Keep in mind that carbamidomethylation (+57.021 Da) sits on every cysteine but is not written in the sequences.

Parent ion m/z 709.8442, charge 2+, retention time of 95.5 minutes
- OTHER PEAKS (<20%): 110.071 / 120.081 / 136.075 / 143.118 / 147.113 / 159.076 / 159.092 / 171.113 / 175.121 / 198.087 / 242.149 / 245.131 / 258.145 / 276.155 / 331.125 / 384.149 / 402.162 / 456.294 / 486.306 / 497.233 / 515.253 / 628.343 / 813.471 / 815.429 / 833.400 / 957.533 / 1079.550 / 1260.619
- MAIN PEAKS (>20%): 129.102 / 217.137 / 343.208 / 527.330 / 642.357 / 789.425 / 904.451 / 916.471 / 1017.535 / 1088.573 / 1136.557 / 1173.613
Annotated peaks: 120.08 imm(F) | 159.08 b2 | 175.12 y1 | 198.09 b3-H2O | 331.13 b4 | 343.21 y3 | 384.15 b5-H2O | 402.16 b5 | 456.29 y4 | 497.23 b6-H2O | 527.33 y5 | 642.36 y6 | 789.43 y7 | 904.45 y8 | 1017.54 y9 | 1088.57 y10 | 1260.62 y12
Shortlist:
#1 GTGDALDFDALPAR | 0.90
Mods: none
Elemental formula: C61H95N17O22
Observed mass: 1417.674 Da
Order taken from the database: G1-T2, G3-D4, P12-A13

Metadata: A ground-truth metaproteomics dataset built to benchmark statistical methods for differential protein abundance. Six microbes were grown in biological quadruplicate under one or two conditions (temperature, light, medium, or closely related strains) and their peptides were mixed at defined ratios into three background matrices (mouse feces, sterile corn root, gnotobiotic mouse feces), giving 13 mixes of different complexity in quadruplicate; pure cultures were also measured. The digesting enzyme was trypsin. Measured on Orbitrap Exploris 480 (HCD).